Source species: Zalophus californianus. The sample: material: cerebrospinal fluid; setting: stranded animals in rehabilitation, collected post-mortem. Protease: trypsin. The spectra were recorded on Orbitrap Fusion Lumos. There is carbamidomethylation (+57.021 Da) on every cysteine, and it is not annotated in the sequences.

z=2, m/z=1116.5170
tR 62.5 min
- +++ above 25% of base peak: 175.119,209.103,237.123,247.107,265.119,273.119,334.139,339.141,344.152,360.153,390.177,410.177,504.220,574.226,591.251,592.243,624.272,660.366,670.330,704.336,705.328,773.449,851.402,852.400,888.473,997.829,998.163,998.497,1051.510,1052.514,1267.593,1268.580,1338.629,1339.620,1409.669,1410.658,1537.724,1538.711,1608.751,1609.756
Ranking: {"YTSSGQAGAAASESLFISNHAY": "very strong"}
Modifications: none
Formula: C97H142N26O35
Intensity explained: 55%
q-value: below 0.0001
Source protein: Fructose-bisphosphate aldolase (ALDOA, A0A6J2EEC3)
Species: Zalophus californianus
Residues the ladder does not order: Y1-T2, S3-Q6, G8-A9, S12-E13, S14-L15, H20-Y22
Peak identities: 209.10 -> internal HA, 237.12 -> a2, 247.11 -> b2-H2O, 265.12 -> b2, 273.12 -> internal SGQ, 334.14 -> b3-H2O, 339.14 -> internal SNH, 360.15 -> internal SSGQ, 390.18 -> y3, 410.18 -> internal SNHA, 504.22 -> y4, 574.23 -> y5-NH3, 591.25 -> y5, 704.34 -> y6, 851.40 -> y7, 1051.51 -> y9, 1052.51 -> y9 13C, 1267.59 -> y11, 1338.63 -> y12, 1409.67 -> y13, 1537.72 -> y15, 1608.75 -> y16, 1609.76 -> y16 13C